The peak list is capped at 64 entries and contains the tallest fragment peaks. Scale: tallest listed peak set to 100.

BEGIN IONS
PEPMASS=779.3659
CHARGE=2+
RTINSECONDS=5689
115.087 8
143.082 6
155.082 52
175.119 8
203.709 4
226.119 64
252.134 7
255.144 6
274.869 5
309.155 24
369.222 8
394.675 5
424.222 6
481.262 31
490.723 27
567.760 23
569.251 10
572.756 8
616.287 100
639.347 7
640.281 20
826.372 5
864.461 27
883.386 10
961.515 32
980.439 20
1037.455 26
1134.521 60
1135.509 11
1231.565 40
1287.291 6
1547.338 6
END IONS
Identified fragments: 175.119 y1 +R, 569.251 y4 +FSC(cam), 640.281 y5 +A, 826.372 y6 +W, 883.386 y7 +G, 980.439 y8 +P, 490.723 y8++, 1037.455 y9 +G, 1134.521 y10 +P, 567.760 y10++, 1231.565 y11 +P, 616.287 y11++, 155.082 b2 +PG, 226.119 b3 +A, 424.222 b5 +TP, 309.155 b4-H2O, 252.134 int(PPG)
Ranked matches:
#1 PGATPPGPGWAFSC(cam)R (99%)
PTMs: carbamidomethylation on C14
Calculated monoisotopic mass: 1556.7194 Da
Mass error: -1.4 ppm
Cleavages seen: 11 of 14
Species: Homo sapiens
Measured neutral mass: 1556.717 Da
Order taken from the database: P1-G2, F12-C14

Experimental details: Origin (species): Homo sapiens. Cell fractionation into secreted, cytoplasmic and nuclear proteins; bottom-up digestion; data-dependent LC-MS/MS on a Q Exactive Orbitrap; MaxQuant identification and label-free quantification. enzyme=trypsin. MS2 fragmentation method: HCD.